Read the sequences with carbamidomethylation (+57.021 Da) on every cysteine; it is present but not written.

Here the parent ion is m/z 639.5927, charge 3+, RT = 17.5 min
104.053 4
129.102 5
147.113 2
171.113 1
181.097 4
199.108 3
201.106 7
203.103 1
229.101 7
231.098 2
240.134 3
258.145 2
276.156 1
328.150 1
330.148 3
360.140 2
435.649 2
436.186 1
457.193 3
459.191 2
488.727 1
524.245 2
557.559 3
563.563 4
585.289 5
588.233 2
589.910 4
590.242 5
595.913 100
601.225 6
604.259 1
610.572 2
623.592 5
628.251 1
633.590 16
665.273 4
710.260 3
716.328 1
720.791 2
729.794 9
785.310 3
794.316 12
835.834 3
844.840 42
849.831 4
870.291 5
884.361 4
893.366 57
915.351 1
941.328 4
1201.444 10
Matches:
1. MPTEEKPYACNCCEK 99%
Modifications: only the fixed ones
Elemental formula: C77H121N21O28S4
Monoisotopic mass: 1915.7573 Da
Explained intensity: 93%
Bond coverage: 12 of 14
Observed mass: 1915.756 Da
Order taken from the database: P7-Y8, N11-C12
Ion assignments: 147.113 = y1; 276.156 = y2; 436.186 = y3; 710.260 = y5; 870.291 = y6; 435.649 = y6++; 941.328 = y7; 1201.444 = y9; 601.225 = y9++; 665.273 = y10++; 729.794 = y11++; 794.316 = y12++; 844.840 = y13++; 563.563 = y13+++; 893.366 = y14++; 595.913 = y14+++; 229.101 = b2; 330.148 = b3; 459.191 = b4; 588.233 = b5; 716.328 = b6; 488.727 = b8++; 524.245 = b9++; 604.259 = b10++; 129.102 = y1-H2O; 258.145 = y2-H2O; 720.791 = y11-H2O++; 785.310 = y12-H2O++; 835.834 = y13-H2O++; 884.361 = y14-H2O++; 201.106 = a2; 633.590 = prec-H2O+++; 171.113 = internal-PT-CO; 181.097 = internal-PT-H2O; 199.108 = internal-PT; 203.103 = internal-TE-CO; 231.098 = internal-TE; 328.150 = internal-PTE; 360.140 = internal-TEE; 457.193 = internal-PTEE; 585.289 = internal-PTEEK; 104.053 = imm(M)

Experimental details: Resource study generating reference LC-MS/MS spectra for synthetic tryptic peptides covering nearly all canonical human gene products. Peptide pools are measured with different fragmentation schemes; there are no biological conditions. Sample details: run type: standard. The experiment used HCD for fragmentation. These are synthetic peptides, not a digest.